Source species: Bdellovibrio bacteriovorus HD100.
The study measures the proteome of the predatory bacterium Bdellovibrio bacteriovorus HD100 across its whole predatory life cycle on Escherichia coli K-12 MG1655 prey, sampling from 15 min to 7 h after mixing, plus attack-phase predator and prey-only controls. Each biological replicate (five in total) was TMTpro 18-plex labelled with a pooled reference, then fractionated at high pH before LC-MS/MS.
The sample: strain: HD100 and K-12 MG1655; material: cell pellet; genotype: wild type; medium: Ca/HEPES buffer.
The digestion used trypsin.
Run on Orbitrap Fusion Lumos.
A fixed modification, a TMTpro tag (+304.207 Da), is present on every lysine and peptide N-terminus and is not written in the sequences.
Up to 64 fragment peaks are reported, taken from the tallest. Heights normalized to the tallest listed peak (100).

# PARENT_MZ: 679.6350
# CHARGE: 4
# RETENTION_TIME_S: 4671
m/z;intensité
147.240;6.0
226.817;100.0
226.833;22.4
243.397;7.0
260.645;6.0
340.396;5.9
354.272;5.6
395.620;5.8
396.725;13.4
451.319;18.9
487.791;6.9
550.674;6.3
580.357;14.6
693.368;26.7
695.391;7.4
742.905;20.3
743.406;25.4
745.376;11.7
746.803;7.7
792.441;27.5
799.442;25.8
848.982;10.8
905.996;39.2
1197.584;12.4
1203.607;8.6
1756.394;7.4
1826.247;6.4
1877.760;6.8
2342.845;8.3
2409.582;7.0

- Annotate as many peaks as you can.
  y1 +K (451.319), y2 +E (580.357), y3 +D (695.391), y4 +P (792.441), y4++ (396.725), b10++ (693.368), b11++ +V (742.905), b12++ +I (799.442), b13++ +V (848.982), b14++ +N (905.996), b11++ M+1 (743.406)

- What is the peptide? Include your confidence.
  GEDGQILRPDVIVNLPDEK [99%]